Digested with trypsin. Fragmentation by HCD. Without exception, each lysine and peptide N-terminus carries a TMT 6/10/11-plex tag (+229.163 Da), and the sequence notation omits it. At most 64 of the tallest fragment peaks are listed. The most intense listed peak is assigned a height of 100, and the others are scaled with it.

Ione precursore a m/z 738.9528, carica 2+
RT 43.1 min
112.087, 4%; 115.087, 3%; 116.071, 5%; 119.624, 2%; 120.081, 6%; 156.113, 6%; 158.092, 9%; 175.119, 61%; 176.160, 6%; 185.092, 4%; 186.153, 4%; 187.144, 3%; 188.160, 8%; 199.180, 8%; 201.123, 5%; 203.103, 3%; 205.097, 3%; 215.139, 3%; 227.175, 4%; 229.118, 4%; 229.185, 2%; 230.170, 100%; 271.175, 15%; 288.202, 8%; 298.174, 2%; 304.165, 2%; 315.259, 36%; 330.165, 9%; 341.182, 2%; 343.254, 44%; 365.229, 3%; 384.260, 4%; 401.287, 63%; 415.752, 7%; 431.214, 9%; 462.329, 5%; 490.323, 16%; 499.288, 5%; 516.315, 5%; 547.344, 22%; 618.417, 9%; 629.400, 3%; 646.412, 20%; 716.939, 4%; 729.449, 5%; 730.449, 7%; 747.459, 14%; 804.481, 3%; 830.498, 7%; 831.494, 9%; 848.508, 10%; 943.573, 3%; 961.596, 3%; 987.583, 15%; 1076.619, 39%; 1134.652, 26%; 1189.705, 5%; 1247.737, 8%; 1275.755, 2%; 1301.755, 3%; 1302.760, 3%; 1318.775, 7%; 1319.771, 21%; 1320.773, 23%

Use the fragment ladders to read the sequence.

In neutral form, the 2+ precursor at m/z 738.9528 has a mass of 1475.891 Da.

y series, C-terminal end first, starting from the mass of water plus a proton (19.018):
y1 175.119: +156.101 = R
y2 288.202: +113.083 = L/I
y3 401.287: +113.085 = L/I
y4 516.315: +115.028 = D
y5 629.400: +113.085 = L/I
y6 730.449: +101.049 = T
y7 831.494: +101.045 = T
y? 987.583: +156.089 = maybe R, or G + V; order not shown
y? 1134.652: +147.069 = F
From: last y ion; to: whole peptide (MH+); difference: 342.25 = L/I with the terminal +229.16

b ions: N-terminus first, starting mass one proton (1.007):
b1 343.254: +342.247 = L/I with the terminal +229.16
b2 490.323: +147.069 = F
b3 547.344: +57.021 = G
b4 646.412: +99.068 = V
b5 747.459: +101.047 = T
b6 848.508: +101.049 = T
b7 961.596: +113.088 = L/I
b8 1076.619: +115.023 = D
b9 1189.705: +113.086 = L/I
Remainder from the last b ion to MH+ minus water: 269.18 = maybe L/I + R; order not shown

The matched sequence, LFGVTTLDIIR, has a theoretical mass of 1475.891 Da. The ladders do not distinguish L from I.

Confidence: highly likely, 90%
Peak annotations: whole tag = 230.170, y3 = 401.287, y1 = 175.119, b1 = 343.254, b8 = 1076.619, a1 = 315.259, y10 = 1134.652, b3 = 547.344, b4 = 646.412, b2 = 490.323, y9 = 987.583, y2-NH3 = 271.175, b5 = 747.459, b6 = 848.508, y7 = 831.494, a4 = 618.417, y1-NH3 = 158.092, TTLD internal = 431.214, TLD internal = 330.165, y2 = 288.202, II-CO internal = 199.180, y6 = 730.449, b6-H2O = 830.498, immonium F = 120.081, a2 = 462.329, b9 = 1189.705, y4 = 516.315, b5-H2O = 729.449, VT internal = 201.123, y4-NH3 = 499.288, LD internal = 229.118, TT-H2O internal = 185.092, II internal = 227.175, immonium R-NH3 = 112.087, y3-NH3 = 384.260, TT internal = 203.103, FG internal = 205.097, y5 = 629.400, TL internal = 215.139, TL-CO internal = 187.144, b7 = 961.596, FGV internal = 304.165